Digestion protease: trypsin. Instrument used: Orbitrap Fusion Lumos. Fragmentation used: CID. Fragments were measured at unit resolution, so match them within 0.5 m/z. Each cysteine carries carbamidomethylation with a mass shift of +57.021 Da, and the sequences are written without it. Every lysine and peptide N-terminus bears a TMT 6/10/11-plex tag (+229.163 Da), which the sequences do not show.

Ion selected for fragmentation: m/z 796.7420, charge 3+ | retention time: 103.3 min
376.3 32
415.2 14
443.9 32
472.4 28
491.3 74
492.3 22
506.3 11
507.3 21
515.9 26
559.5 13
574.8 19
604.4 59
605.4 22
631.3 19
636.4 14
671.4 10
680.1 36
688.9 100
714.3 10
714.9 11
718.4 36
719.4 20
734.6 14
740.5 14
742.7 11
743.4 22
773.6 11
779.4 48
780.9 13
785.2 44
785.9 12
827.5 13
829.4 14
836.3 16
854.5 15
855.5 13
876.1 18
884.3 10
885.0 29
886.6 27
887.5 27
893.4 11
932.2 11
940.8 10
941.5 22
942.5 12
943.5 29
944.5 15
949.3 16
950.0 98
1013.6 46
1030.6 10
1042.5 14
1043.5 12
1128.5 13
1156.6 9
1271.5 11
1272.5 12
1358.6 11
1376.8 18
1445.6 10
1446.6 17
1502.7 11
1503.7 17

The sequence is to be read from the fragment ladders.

The precursor is at m/z 796.7420, its charge is 3+, and its neutral mass is 2387.204 Da.

With water plus a proton (19.018) as the starting point, the y ladder from the C-terminus reads:
y1 376.3: +357.3 = K(+229.16)
y2 491.3: +115.0 = D
y3 604.4: +113.1 = L/I
y4 718.4: +114.0 = N
y6 886.6: +168.2 = tentatively A + P, order unknown
y7 943.5: +56.9 = G
y8 1030.6: +87.1 = S
Final y -> MH+: 1357.6 = an unassigned stretch

b ladder, read from the N-terminal end, beginning with a proton (1.007):
b2 506.3: +505.3 = tentatively E + F, or E + M(+15.99), or L/I + Y, after taking off the terminal +229.16, order unknown
b4 740.5: +234.2 = tentatively A + Y, or F + S, or H + P, or M(+15.99) + S, order unknown
b5 854.5: +114.0 = N
b6 941.5: +87.0 = S
b7 1042.5: +101.0 = T
b8 1156.6: +114.1 = N
b9 1271.5: +114.9 = D
b10 1358.6: +87.1 = S
b11 1445.6: +87.0 = S
b12 1502.7: +57.1 = G

Partial sequence: (505.3 Da)(234.2 Da)NSTNDSSG(168.2 Da)NLDK. L = Leu or Ile.

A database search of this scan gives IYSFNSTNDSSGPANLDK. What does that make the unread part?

505.3 Da is (tmt)-IY, whose residues add up to 505.310.
234.2 Da is SF, whose residues add up to 234.100.
168.2 Da is PA, whose residues add up to 168.090.
The peptide's calculated mass is 2387.201 Da.

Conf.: 99%
What each peak is: 491.3 is y2, 604.4 is y3, 1013.6 is y8-NH3, 718.4 is y4, 680.1 is b10^2+, 376.3 is y1, 443.9 is y6^2+, 943.5 is y7, 472.4 is y7^2+, 886.6 is y6, 515.9 is y8^2+, 605.4 is y3 isotope, 941.5 is b6, 492.3 is y2 isotope, 719.4 is y4 isotope, 854.5 is b5, 944.5 is y7 isotope, 740.5 is b4, 1042.5 is b7, 636.4 is b9^2+, 1128.5 is a8, 559.5 is y9^2+, 942.5 is b6 isotope, 506.3 is b2, 1358.6 is b10, 893.4 is b15^2+, 1502.7 is b12, 1271.5 is b9, 1030.6 is y8, 714.3 is b11-H2O^2+, 1445.6 is b11, 1156.6 is b8